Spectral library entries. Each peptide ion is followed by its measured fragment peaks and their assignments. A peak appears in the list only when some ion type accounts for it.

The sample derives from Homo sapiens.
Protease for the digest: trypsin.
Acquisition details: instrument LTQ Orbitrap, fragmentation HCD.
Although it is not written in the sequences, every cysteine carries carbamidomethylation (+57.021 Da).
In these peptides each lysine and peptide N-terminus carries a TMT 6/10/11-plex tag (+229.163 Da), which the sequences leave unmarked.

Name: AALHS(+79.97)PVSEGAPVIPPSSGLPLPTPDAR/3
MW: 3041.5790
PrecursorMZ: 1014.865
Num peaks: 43
169.133 30 PV-CO internal
175.118 5 y_1
197.128 31 PV internal
230.170 5 whole tag
246.156 51 y_2
372.244 6 b_2
395.196 16 b_5^2
444.268 4 b_7-H3PO4^2
458.234 5 y_4
485.328 18 b_3
487.786 9 b_8-H3PO4^2
493.256 26 b_7^2
527.767 20 b_8-H2O^2
539.281 17 PPSSGL internal
541.260 6 PVSEGA internal
552.305 5 b_9-H3PO4^2
580.814 23 b_10-H3PO4^2
592.289 5 b_9-H2O^2
616.335 23 b_11-H3PO4^2
620.796 10 b_10-H2O^2
622.387 21 b_4
629.803 60 b_10^2
656.328 29 y_6
664.861 6 b_12-H3PO4^2
665.319 80 b_11^2
691.407 65 b_5-H3PO4
702.875 92 y_14^2
713.848 19 b_12^2
763.383 13 b_13^2
866.471 65 y_8
887.529 5 b_7-H3PO4
985.501 6 b_7
1036.566 6 y_10
1054.521 4 b_8-H2O
1201.582 5 b_9
1210.637 12 y_12
1231.668 23 b_11-H3PO4
1307.692 27 y_13
1329.640 15 b_11
1404.744 100 y_14
1517.820 5 y_15
1540.867 6 b_14-H3PO4
1713.953 6 y_17
Estimated probability: 0.99

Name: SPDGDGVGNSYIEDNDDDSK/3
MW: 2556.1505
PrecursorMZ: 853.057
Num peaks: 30
136.075 64 imm. Y
202.082 9 NS internal
230.077 7 DN internal
230.170 46 whole tag
317.202 19 b_1
376.275 62 y_1
463.307 100 y_2
529.281 42 b_3
578.335 36 y_3
586.298 8 b_4
683.326 7 b_5-H2O
693.360 54 y_4
701.326 51 b_5
740.340 9 b_6-H2O
758.350 90 b_6
808.385 46 y_5
829.421 23 a_7
857.416 85 b_7
914.442 44 b_8
922.427 36 y_6
1020.438 8 y_7-NH3
1028.487 17 b_9
1037.460 57 y_7
1097.495 50 b_10-H2O
1115.517 26 b_10
1148.482 21 y_8-H2O
1166.497 62 y_8
1262.566 7 y_9-NH3
1278.577 29 b_11
1279.579 37 y_9
Estimated probability: 0.99